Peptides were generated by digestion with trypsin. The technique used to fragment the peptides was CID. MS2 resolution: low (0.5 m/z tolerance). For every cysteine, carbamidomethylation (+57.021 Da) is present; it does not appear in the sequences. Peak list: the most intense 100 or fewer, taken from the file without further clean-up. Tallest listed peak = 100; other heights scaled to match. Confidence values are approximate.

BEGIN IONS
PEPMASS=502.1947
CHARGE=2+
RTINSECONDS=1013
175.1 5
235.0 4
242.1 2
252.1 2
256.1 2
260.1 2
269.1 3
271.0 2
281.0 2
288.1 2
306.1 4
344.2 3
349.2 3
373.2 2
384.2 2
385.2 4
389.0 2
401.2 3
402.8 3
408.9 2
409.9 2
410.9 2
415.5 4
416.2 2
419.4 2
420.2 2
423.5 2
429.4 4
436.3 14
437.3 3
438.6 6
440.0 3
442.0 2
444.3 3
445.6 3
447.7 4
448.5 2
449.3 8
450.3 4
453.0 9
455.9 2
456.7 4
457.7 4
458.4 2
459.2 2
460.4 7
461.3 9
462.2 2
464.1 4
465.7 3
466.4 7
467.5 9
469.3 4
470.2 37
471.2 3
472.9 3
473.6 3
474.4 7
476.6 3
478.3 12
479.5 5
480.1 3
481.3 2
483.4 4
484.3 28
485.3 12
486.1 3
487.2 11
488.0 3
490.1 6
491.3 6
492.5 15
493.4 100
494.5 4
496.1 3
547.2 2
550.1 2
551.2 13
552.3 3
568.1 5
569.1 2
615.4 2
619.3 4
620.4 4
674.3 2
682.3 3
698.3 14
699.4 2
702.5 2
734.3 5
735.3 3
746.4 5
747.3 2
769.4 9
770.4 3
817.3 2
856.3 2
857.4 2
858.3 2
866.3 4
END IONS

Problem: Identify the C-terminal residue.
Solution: That is arginine (R).

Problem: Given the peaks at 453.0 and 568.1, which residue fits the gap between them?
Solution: Gap of 115.1 observed, consistent with residue mass 115.0 for aspartate (D).

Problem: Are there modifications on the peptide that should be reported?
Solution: Yes, it has oxidation on M1 and oxidation on M4.

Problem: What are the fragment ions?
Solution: y1 +R = 175.1, y3 +SS = 349.2, y4 +S = 436.3, y5 +D = 551.2, y6 +M(+15.99) = 698.3, y7 +A = 769.4, b2 +M(+15.99)S = 235.0, b3 +A = 306.1, b4 +M(+15.99) = 453.0, b5 +D = 568.1, b3-18 = 288.1, precursor-18^2 = 493.4, y4 M+1 = 437.3, y5 M+1 = 552.3, b5 M+1 = 569.1, y6 M+1 = 699.4, y7 M+1 = 770.4

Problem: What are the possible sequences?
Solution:
#1 M(+15.99)SAM(+15.99)DSSSR (confidence 0.99)

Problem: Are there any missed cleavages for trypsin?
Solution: None were missed.

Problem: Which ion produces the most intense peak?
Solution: What appears at m/z 493.4 is precursor-18^2, namely the whole peptide after loss of water.